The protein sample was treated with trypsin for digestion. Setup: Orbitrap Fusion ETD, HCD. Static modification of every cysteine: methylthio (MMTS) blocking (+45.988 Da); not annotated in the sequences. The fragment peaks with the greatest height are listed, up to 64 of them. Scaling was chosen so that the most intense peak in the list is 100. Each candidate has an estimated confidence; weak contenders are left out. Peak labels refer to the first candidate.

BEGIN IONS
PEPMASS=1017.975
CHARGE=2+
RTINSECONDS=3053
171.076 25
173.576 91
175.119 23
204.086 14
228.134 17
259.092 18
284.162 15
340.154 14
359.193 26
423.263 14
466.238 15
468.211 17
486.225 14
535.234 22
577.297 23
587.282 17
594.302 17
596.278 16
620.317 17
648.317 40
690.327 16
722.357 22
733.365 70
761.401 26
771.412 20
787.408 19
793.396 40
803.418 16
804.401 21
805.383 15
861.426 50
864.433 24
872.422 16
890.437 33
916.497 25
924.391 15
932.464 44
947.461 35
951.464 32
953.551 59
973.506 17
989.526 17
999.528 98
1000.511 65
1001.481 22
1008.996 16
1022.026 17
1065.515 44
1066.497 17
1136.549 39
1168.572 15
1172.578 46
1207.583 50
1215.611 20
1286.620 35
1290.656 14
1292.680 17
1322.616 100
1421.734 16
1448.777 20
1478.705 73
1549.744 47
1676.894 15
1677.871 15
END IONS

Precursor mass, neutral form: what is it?
Using (m/z − 1.00728) × 2, the mass is 2033.935 Da.

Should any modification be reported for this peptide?
The answer is no.

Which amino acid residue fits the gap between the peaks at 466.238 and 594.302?
Observed difference: 128.064. Matching residue: glutamine (Q). Residue mass: 128.059.

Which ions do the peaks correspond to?
175.119 (y1 +R), 466.238 (y3 +YQ), 594.302 (y4 +Q), 722.357 (y5 +Q), 793.396 (y6 +A), 864.433 (y7 +A), 951.464 (y8 +S), 1065.515 (y9 +N), 1136.549 (y10 +A), 1207.583 (y11 +A), 1322.616 (y12 +D), 1478.705 (y14 +GV), 1549.744 (y15 +A), 259.092 (b2 +EE), 486.225 (b4 +VQ), 340.154 (b3-H2O), 468.211 (b4-H2O), 596.278 (b6-H2O), 1066.497 (b11-H2O), 228.134 (internal-AGV)

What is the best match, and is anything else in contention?
EEVQAGVDAANSAAQQYQR (confident)

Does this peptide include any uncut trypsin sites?
No missed sites.

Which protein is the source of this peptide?
Ras GTPase-activating-like protein IQGAP1 (Iqgap1, Q9JKF1), residues 369 to 387; number of other genes with the same peptide: 1.